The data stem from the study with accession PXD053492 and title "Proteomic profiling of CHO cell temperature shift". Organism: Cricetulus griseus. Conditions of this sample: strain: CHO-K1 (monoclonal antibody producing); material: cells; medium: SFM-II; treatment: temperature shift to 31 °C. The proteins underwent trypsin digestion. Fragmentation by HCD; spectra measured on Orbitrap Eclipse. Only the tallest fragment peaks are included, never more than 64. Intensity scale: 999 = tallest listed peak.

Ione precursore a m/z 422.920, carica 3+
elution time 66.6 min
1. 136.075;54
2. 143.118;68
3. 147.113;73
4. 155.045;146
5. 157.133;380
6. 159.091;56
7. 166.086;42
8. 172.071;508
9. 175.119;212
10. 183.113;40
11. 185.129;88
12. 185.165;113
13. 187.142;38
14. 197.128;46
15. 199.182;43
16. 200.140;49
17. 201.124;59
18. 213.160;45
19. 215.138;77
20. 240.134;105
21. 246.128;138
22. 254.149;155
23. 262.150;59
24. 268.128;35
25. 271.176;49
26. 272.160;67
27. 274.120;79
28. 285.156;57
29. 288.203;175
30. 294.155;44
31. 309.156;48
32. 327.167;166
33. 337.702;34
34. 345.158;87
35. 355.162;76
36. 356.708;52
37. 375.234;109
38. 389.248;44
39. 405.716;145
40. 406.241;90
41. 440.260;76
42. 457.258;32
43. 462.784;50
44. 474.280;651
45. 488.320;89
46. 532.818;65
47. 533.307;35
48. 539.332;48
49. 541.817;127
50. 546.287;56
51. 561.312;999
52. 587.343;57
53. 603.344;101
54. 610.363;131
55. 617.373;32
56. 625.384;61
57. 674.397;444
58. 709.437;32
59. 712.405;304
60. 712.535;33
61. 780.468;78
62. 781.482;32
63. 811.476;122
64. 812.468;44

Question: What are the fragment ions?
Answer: 157.133 (a2), 712.405 (y6), 175.119 (y1), 288.203 (y2), 254.149 (LGT-H2O internal), 541.817 (y10(2+)), 811.476 (y7), 406.241 (y7(2+)), 488.320 (y4), 185.129 (b2), 272.160 (LGT internal), 532.818 (y10-H2O(2+)), 625.384 (y5), 356.708 (y6(2+)), 462.784 (y8(2+)), 271.176 (y2-NH3), 389.248 (y3), 533.307 (y10-NH3(2+))

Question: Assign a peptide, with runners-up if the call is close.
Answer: ALGTLVSHVTLR
Estimated confidence: almost certain
Probable second peptide in the scan: GNLSWLR (2+, m/z 423.23): 172.071 (b2), 285.156 (b3), 474.280 (y3), 561.312 (y4), 674.397 (y5)